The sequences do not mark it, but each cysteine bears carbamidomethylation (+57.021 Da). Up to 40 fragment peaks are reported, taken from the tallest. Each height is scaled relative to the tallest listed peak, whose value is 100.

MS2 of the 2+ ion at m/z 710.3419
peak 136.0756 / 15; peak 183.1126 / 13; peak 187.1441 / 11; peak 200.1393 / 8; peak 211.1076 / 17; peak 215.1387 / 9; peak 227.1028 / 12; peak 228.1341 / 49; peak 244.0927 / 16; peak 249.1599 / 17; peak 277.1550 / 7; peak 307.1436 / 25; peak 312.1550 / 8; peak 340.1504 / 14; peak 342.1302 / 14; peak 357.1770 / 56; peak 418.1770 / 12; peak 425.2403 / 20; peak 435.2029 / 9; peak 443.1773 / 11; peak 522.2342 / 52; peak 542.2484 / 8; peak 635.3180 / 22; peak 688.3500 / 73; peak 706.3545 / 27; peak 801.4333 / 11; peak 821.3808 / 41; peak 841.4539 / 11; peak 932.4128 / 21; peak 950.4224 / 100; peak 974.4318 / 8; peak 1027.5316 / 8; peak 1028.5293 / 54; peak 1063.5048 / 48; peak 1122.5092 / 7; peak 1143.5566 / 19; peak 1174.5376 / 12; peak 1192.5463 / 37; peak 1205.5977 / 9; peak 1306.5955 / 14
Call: LNEIEDALSQCK - confident
Elemental formula: C58H98N16O23S
Mass error: -1.3 ppm
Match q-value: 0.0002
Protein match: Keratin, type II cytoskeletal 1 (Krt1, P04104)
Protein positions: 452-463
Organism: Mus musculus
Order not fixed by the main ion series: C11-K12
Annotation:
307.1436	y2
435.2029	y3
522.2342	y4
635.3180	y5
706.3545	y6
821.3808	y7
950.4224	y8
1063.5048	y9
1192.5463	y10
1306.5955	y11
228.1341	b2
357.1770	b3
418.1770	y3-NH3
688.3500	y6-H2O
932.4128	y8-H2O
1174.5376	y10-H2O
211.1076	b2-NH3
340.1504	b3-NH3
200.1393	a2
244.0927	internal NE

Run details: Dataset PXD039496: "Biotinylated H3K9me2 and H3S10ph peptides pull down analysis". The sample was sourced from Mus musculus. Conditions of this sample: strain: EGFP-SSC cell line; material: spermatogonial stem cell lysate; treatment: H3K9me2 peptide bait; time: 48 h differentiation co-culture; extract: biotin-streptavidin peptide pull-down, on-bead digest. The proteins had been digested by trypsin. The mass spectrometer was Orbitrap Fusion Lumos. Peaks come from MaxQuant's processed lists, in which most multiply charged fragments are given as 1+.